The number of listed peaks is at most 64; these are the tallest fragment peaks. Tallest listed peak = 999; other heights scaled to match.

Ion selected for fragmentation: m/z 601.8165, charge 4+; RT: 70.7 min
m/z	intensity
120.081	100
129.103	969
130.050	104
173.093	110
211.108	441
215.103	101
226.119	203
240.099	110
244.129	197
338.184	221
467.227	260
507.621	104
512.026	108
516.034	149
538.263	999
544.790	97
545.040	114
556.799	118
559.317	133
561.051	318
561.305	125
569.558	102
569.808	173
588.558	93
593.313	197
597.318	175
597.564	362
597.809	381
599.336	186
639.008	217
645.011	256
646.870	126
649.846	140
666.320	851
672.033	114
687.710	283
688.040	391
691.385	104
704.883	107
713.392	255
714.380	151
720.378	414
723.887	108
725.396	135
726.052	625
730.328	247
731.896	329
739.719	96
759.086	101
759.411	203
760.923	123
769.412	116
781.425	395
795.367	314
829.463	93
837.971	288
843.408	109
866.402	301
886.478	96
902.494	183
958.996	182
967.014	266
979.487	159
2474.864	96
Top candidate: [Acetyl]-SVDKEELVQRAKLAEQAERY
Confidence in the match: high, 99%
Calculated monoisotopic mass: 2403.2394 Da | Error: -1.0 ppm | Explained intensity: 64% | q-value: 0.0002 | Protein match: 14-3-3 protein zeta (LOC113496323, A0A7E5VT04) | Precursor neutral mass: 2403.237 Da
Identified fragments: 130.05 b1 | 211.11 b2-18 | 215.10 internal-VD | 244.13 internal-DK | 338.18 y2 | 467.23 y3 | 516.03 y17^4+ | 538.26 y4 | 544.79 y18^4+ | 545.04 y18^4+ M+1 | 569.56 y19^4+ | 569.81 y19^4+ M+1 | 597.32 precursor-18^4+ | 597.56 precursor-17^4+ | 597.81 precursor-17^4+ M+1 | 645.01 y16^3+ | 666.32 y5 | 687.71 y17^3+ | 688.04 y17^3+ M+1 | 704.88 b12-17^2+ | 713.39 b12^2+ | 726.05 y18^3+ | 730.33 b6 | 731.90 y12^2+ | 760.92 b13-18^2+ | 781.43 y13^2+ | 795.37 y6 | 829.46 y14-17^2+ | 837.97 y14^2+ | 843.41 b7 | 866.40 y7 | 902.49 y15^2+ | 967.01 y16^2+ | 979.49 y8

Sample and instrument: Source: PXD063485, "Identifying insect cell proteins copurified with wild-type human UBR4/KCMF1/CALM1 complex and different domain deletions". The origin of the sample is Trichoplusia ni. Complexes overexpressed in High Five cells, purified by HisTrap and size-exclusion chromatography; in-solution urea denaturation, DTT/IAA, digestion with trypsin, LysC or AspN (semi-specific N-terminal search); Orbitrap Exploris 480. Sample details: strain: High Five cells; material: purified recombinant human UBR4/KCMF1/CALM1 complex with copurified insect proteins; extract: HisTrap affinity and size-exclusion purification. Digest: Asp-N. These are HCD spectra acquired on Orbitrap Exploris 480.